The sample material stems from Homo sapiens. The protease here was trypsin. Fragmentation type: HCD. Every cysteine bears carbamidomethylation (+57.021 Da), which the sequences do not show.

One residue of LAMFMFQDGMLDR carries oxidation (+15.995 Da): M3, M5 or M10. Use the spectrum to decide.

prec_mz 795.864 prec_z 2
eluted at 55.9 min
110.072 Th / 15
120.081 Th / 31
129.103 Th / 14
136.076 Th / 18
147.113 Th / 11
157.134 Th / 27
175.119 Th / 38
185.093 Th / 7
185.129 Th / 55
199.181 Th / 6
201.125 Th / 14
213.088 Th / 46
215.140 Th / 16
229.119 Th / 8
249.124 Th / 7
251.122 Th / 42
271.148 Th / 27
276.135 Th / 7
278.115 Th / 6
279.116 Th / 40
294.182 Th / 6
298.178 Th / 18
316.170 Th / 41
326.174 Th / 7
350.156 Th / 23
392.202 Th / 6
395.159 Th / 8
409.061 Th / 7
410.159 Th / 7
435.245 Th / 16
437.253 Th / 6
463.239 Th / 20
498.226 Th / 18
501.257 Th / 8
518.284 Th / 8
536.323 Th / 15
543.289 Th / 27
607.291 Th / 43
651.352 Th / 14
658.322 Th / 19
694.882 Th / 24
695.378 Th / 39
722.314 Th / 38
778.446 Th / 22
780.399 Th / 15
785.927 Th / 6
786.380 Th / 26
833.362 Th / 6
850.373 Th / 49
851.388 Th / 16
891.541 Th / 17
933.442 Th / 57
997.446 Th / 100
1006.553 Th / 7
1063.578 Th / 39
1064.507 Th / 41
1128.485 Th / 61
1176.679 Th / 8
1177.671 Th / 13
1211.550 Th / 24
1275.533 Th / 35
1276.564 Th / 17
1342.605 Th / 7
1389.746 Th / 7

Assigned site M10: LAMFMFQDGM[Oxidation]LDR. y5 at 607.291, y7 at 850.373 and y8 at 997.446: consistent with M10, not with M5. The site that agrees with y7 at 850.373, y8 at 997.446 and y9 at 1128.485 is M10 and not M3.

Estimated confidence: 99%
What each peak is: 175.119: y1 | 607.291: y5 | 722.314: y6 | 850.373: y7 | 997.446: y8 | 1128.485: y9 | 185.129: b2 | 316.170: b3 | 463.239: b4 | 543.289: y5-CH4SO | 658.322: y6-CH4SO | 786.380: y7-CH4SO | 933.442: y8-CH4SO | 1211.550: y10-CH4SO | 1342.605: y11-CH4SO | 157.134: a2 | 435.245: a4 | 350.156: AMF internal | 410.159: MFM internal | 120.081: F immonium